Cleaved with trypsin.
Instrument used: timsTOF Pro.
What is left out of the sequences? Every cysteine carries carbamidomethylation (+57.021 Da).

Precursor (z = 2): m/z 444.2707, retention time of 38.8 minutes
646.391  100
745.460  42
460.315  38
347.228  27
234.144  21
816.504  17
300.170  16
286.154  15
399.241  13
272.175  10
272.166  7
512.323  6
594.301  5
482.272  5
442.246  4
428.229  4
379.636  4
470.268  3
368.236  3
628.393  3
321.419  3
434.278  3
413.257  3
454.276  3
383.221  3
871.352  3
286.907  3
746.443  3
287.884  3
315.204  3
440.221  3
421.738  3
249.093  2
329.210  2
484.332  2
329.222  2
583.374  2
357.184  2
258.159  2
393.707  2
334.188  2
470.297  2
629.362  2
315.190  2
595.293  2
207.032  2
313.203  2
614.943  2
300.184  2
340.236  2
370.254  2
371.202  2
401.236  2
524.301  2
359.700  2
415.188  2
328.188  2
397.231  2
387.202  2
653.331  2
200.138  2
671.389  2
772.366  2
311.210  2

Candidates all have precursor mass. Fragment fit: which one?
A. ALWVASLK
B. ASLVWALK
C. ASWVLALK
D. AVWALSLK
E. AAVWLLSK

Candidate E: AAVWLLSK.

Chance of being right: 99%
Fragment ions:
- 234.144: y2
- 347.228: y3
- 460.315: y4
- 646.391: y5
- 745.460: y6
- 816.504: y7
- 428.229: b4
- 329.222: y3-H2O
- 629.362: y5-NH3
- 315.190: y5-NH3++
- 258.159: internal VW-CO
- 272.175: internal WL-CO
- 286.154: internal VW
- 300.170: internal WL
- 399.241: internal VWL
- 413.257: internal WLL
- 512.323: internal VWLL